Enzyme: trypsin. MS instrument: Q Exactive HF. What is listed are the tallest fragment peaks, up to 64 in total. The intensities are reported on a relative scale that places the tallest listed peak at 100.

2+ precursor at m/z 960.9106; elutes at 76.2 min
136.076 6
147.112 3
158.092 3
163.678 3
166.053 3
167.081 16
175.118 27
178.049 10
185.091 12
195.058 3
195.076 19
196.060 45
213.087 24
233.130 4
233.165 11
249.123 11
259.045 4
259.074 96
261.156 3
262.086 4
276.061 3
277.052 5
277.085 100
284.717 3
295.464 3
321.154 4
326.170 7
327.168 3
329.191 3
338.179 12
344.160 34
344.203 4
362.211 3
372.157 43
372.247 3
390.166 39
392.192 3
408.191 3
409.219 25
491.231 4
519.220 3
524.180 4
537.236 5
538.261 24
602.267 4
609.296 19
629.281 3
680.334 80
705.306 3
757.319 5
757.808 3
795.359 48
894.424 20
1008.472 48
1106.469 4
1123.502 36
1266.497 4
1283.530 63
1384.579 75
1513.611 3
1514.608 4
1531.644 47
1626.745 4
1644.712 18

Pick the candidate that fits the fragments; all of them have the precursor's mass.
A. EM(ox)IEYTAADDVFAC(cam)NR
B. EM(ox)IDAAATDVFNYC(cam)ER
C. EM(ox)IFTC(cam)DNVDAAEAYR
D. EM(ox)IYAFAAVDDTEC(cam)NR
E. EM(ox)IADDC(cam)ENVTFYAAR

Answer: C (EM(ox)IFTC(cam)DNVDAAEAYR).

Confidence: 99%
What each peak is: y1 +R 175.118; y2 +Y 338.179; y3 +A 409.219; y4 +E 538.261; y5 +A 609.296; y6 +A 680.334; y7 +D 795.359; y8 +V 894.424; y9 +N 1008.472; y10 +D 1123.502; y11 +C(cam) 1283.530; y12 +T 1384.579; y13 +F 1531.644; b2 +EM(ox) 277.085; b3 +I 390.166; b4 +F 537.236; y1-NH3 158.092; y2-NH3 321.154; y3-NH3 392.192; y10-NH3 1106.469; y11-NH3 1266.497; y13-NH3 1514.608; y13-H2O 2+ 757.319; y13-NH3 2+ 757.808; b2-CH4SO 213.087; b2-H2O 259.074; b3-CH4SO 326.170; b3-H2O 372.157; b4-H2O 519.220; int. IF-CO 233.165; int. FT 249.123; int. IF 261.156; int. TC(cam) 262.086; int. C(cam)D 276.061; int. IFT 362.211; int. M(ox)IF 408.191; int. FTC(cam)D 524.180; immonium Y 136.076; b3-CH4SO isotope 327.168